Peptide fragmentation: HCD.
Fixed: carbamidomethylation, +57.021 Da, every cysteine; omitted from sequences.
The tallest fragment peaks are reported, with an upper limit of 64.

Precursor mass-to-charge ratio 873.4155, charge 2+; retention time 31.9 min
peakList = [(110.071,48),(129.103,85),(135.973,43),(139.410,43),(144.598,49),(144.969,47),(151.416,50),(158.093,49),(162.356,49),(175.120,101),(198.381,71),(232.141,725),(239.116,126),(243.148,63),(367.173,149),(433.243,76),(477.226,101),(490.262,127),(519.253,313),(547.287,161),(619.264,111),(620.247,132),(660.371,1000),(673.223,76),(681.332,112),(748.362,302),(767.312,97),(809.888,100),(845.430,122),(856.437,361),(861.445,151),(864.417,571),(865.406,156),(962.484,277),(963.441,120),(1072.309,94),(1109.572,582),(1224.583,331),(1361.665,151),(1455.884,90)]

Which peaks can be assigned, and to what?
175.120 y1 +R | 232.141 y2 +G | 519.253 y5 +TAD | 748.362 y7 +TQ | 861.445 y8 +L | 962.484 y9 +T | 1109.572 y10 +F | 1224.583 y11 +D | 1361.665 y12 +H | 681.332 y12++ | 158.093 y1-NH3 | 239.116 b2-H2O | 367.173 b3-H2O | 619.264 b5-H2O | 620.247 b5-NH3 | 767.312 b6-NH3 | 864.417 p-H2O++ | 110.071 imm. H

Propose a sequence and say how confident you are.
QQQHDFTLTQTADGR - 0.99

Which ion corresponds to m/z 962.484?
That's y9 at m/z 962.484, in other words the last 9 residues (TLTQTADGR), charge 1+.

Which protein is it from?
DNA-dependent protein kinase catalytic subunit (PRKDC, P78527), residues 2639 to 2653.

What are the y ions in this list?
y1, y2, y5, y7, y8, y9, y10, y11 and y12.

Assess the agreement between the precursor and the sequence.
Calc. m/z 873.4137, error +2.0 ppm.